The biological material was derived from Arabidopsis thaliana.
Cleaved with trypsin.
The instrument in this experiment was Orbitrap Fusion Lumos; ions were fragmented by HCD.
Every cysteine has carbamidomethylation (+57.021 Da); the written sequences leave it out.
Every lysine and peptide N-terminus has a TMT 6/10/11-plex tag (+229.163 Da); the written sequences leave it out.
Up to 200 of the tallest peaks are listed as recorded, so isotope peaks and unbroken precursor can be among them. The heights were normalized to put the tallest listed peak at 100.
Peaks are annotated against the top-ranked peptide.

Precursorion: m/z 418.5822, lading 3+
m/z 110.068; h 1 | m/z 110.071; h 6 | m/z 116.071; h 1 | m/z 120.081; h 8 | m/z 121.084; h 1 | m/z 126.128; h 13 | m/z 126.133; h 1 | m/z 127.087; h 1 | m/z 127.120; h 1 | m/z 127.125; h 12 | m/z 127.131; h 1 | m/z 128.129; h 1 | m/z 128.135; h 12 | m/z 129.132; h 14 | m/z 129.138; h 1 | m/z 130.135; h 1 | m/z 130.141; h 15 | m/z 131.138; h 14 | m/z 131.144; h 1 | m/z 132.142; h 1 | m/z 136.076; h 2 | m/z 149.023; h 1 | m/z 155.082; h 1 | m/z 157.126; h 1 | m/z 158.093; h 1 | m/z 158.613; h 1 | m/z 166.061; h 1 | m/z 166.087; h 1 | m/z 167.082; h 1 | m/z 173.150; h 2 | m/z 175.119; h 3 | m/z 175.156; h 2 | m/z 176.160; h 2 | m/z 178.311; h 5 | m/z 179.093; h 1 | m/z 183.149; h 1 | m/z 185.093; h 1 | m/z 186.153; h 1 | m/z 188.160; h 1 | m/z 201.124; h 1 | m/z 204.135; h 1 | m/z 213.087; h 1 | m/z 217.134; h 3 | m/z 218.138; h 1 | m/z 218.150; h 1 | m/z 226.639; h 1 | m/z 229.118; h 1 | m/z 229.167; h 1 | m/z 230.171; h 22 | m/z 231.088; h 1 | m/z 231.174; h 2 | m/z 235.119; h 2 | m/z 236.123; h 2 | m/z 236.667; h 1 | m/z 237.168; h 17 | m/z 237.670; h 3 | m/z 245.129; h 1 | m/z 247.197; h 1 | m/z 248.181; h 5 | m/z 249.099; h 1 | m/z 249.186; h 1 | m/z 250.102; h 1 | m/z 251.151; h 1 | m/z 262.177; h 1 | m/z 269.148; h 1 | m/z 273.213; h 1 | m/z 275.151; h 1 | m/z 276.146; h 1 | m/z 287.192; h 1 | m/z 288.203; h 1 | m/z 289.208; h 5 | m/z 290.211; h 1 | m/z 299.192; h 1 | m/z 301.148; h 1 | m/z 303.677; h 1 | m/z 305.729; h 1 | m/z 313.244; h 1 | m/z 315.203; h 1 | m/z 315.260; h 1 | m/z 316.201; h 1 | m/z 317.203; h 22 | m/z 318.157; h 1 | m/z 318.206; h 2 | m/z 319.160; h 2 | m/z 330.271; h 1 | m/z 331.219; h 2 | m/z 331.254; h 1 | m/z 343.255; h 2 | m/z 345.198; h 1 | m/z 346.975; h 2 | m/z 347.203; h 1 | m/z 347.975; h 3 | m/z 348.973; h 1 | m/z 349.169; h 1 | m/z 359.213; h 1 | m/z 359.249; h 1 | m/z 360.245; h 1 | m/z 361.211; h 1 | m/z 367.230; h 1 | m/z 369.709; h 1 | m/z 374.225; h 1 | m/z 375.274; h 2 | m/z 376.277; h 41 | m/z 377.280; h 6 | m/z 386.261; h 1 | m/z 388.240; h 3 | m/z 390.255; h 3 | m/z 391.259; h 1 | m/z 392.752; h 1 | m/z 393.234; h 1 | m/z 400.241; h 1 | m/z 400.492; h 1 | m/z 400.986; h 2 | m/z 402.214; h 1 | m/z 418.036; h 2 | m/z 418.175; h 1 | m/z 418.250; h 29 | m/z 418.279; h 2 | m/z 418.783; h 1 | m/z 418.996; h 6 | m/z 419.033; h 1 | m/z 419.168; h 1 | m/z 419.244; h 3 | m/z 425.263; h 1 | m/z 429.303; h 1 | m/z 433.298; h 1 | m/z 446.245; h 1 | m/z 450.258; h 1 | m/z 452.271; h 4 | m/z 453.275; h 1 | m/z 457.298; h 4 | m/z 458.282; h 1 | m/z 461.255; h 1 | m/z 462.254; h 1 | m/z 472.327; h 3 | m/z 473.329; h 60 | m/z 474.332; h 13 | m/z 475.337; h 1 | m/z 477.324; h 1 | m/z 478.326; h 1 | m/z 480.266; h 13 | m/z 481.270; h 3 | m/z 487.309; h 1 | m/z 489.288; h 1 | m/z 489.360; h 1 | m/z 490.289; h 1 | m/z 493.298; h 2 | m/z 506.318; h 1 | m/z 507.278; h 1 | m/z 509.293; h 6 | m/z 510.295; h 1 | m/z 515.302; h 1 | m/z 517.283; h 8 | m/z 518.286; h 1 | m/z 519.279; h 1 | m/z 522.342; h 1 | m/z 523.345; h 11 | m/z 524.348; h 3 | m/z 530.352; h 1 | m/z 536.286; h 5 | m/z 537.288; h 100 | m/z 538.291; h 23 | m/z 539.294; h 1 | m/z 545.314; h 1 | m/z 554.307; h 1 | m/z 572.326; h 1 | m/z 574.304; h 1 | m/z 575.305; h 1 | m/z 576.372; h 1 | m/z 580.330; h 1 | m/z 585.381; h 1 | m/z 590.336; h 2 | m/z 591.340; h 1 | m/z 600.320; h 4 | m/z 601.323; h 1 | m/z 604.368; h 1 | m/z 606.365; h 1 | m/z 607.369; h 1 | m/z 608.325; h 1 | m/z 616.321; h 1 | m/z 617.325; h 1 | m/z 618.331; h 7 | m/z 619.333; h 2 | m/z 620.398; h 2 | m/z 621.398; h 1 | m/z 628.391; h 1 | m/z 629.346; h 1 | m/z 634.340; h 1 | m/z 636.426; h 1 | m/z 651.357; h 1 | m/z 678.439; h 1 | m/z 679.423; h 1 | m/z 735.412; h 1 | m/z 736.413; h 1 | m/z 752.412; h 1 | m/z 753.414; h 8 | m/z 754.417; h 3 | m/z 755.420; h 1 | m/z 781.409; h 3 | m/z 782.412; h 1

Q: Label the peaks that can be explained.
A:
537.288 b(3)
473.329 y(2)
376.277 y(1)
538.291 b(3) 13C
230.171 tag ion
317.203 b(1)
237.168 y(2)++
130.141 reporter
131.138 reporter
129.132 reporter
480.266 b(2)
126.128 reporter
474.332 y(2) 13C
128.135 reporter
127.125 reporter
120.081 imm(F)
753.414 a(5)
377.280 y(1) 13C
509.293 a(3)
289.208 a(1)
452.271 a(2)
754.417 a(5) 13C
217.134 internal-PF-CO
237.670 y(2)++ 13C
481.270 b(2) 13C
781.409 b(5)
318.206 b(1) 13C
231.174 tag ion 13C
136.076 imm(Y)
620.398 y(3)
129.138 reporter
634.340 b(4)
539.294 b(3) 13C2
128.129 reporter
127.131 reporter
510.295 a(3) 13C
519.279 b(3)-H2O
130.135 reporter
782.412 b(5) 13C
453.275 a(2) 13C
475.337 y(2) 13C2
131.144 reporter
621.398 y(3) 13C
359.249 y(1)-NH3
462.254 b(2)-H2O
121.084 imm(F) 13C
245.129 internal-PF
155.082 internal-GP
132.142 reporter 13C
755.420 a(5) 13C2
127.120 reporter
290.211 a(1) 13C
126.133 reporter
127.087 internal-GP-CO
218.138 internal-PF-CO 13C

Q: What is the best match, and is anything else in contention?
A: SYGPFPK
ID confidence: 0.95

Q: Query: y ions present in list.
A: y1, y2 and y3.

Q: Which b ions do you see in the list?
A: b1, b2, b3, b4 and b5.

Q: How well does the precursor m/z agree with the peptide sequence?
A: Using the theoretical m/z of 418.5813, one obtains an error of +2.1 ppm.

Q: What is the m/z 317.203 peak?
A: m/z 317.203 is assigned as b(1), that is, the first residue (S), charge 1+.